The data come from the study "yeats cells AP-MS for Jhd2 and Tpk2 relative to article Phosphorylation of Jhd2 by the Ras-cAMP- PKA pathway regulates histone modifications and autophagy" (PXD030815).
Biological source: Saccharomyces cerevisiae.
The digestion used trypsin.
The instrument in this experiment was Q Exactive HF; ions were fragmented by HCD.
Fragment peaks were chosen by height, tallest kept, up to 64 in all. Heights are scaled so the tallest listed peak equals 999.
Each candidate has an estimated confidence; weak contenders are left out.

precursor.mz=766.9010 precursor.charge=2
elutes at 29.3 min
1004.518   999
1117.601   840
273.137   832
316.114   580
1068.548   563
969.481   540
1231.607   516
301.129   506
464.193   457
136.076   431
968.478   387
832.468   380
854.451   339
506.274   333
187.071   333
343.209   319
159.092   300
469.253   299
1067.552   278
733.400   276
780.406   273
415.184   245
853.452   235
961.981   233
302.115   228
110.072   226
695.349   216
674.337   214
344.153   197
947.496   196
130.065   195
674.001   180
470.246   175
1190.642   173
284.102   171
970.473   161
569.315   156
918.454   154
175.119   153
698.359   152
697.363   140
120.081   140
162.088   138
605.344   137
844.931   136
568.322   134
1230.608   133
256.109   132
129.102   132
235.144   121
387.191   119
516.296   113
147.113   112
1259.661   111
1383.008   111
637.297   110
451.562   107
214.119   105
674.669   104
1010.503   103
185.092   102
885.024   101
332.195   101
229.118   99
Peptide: unidentified
Neutral mass: 1531.787 Da